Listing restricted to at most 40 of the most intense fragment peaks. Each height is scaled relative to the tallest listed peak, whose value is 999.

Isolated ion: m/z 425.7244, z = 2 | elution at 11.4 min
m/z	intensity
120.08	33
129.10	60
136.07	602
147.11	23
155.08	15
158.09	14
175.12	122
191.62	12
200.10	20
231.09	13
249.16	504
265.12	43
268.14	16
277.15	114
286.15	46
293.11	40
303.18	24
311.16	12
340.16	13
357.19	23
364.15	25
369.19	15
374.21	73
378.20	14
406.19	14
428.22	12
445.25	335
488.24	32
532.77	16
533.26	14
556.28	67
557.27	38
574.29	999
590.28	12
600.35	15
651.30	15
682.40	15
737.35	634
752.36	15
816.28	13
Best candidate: IYEAAQR
Confidence: 99%
Chemical formula: C37H59N11O12
Protein: protein-histidine N-methyltransferase (set-27, Q9BL48)
Position in protein: 226-232
Residues the ladder does not order: none
Fragment ions: imm(Y) (136.07), y1-NH3 (158.09), y1 (175.12), internal AQ (200.10), a2 (249.16), internal YE-CO (265.12), b2 (277.15), y2-NH3 (286.15), internal YE (293.11), y2 (303.18), y3-NH3 (357.19), internal YEA (364.15), y3 (374.21), a3 (378.20), b3 (406.19), y4-NH3 (428.22), y4 (445.25), y5-H2O (556.28), y5 (574.29), y6 (737.35)

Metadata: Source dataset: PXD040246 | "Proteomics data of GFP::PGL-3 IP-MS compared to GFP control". Species sampled: Caenorhabditis elegans. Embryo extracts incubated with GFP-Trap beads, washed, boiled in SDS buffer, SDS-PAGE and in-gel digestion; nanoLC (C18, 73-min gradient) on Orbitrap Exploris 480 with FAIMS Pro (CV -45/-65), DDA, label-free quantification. Experimental condition: material: embryos; treatment: heat stress (26 °C); extract: GFP-Trap immunoprecipitation. The proteins underwent trypsin digestion. Instrument = Orbitrap Exploris 480; fragmentation = HCD.